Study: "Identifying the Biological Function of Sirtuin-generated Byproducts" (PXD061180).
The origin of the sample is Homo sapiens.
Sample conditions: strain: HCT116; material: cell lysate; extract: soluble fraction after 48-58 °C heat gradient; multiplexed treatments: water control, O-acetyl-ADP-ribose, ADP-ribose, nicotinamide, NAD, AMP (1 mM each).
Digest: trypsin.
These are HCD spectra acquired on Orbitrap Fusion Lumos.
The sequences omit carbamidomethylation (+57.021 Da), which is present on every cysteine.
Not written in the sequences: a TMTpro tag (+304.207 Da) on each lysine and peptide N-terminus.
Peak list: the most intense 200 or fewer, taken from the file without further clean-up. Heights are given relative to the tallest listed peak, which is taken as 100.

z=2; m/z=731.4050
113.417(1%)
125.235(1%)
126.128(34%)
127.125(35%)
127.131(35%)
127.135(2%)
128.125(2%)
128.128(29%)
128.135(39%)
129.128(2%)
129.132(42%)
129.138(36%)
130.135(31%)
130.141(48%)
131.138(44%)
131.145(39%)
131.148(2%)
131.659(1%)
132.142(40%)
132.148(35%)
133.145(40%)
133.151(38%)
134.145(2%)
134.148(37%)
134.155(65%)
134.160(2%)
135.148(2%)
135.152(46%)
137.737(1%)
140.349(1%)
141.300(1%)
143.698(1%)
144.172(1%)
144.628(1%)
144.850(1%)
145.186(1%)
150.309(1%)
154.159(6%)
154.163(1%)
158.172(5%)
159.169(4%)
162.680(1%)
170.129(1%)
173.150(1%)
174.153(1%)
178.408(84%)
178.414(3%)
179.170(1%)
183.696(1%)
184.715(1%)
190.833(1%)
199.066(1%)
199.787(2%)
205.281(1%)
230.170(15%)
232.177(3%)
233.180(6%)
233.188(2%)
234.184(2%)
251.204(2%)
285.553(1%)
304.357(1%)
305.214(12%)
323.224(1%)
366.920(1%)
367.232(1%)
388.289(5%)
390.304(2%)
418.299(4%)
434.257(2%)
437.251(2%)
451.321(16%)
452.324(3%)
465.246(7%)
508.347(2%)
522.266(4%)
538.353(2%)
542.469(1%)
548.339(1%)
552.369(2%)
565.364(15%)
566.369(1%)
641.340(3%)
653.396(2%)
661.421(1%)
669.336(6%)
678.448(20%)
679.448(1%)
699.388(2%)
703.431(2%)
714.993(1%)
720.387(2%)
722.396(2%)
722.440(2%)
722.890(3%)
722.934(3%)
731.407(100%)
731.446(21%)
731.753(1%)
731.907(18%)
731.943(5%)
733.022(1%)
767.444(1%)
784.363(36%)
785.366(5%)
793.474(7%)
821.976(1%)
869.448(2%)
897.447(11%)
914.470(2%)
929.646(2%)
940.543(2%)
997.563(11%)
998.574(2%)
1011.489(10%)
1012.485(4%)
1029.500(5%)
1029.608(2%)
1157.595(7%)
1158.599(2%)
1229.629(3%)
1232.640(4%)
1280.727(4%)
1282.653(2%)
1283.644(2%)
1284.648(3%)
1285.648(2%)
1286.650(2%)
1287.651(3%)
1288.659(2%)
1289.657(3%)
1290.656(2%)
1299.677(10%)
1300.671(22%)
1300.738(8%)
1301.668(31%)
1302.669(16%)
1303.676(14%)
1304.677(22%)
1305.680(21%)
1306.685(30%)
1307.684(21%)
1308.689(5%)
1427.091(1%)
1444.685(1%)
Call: CGFDINK, very high
Elemental formula: C52[13C]14H106N12[15N]4O18S
Theoretical neutral mass: 1460.7943 Da
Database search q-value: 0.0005
Protein: Tryptophan--tRNA ligase, cytoplasmic (WARS1, P23381)
Location: 225-231
Neutral mass: 1460.795 Da
Cleavage: one end was not made by the enzyme
Order taken from the database: none
Fragment annotation:
451.321: y1
565.364: y2
678.448: y3
793.474: y4
940.543: y5
997.563: y6
465.246: b1
522.266: b2
669.336: b3
784.363: b4
897.447: b5
1011.489: b6
548.339: y2-NH3
661.421: y3-NH3
437.251: a1
641.340: a3
869.448: a5
722.396: p-H2O++
722.890: p-NH3++
731.407: p++
305.214: intact tag
126.128: reporter ion
127.125: reporter ion
127.131: reporter ion
127.135: reporter ion
128.125: reporter ion
128.128: reporter ion
128.135: reporter ion
129.128: reporter ion
129.132: reporter ion
129.138: reporter ion
130.135: reporter ion
130.141: reporter ion
131.138: reporter ion
131.145: reporter ion
131.148: reporter ion
132.142: reporter ion
132.148: reporter ion
133.145: reporter ion
133.151: reporter ion
134.145: reporter ion
134.148: reporter ion
134.155: reporter ion
134.160: reporter ion
135.148: reporter ion
135.152: reporter ion
452.324: y1 isotope
566.369: y2 isotope
679.448: y3 isotope
731.907: p++ isotope
785.366: b4 isotope
998.574: y6 isotope
1012.485: b6 isotope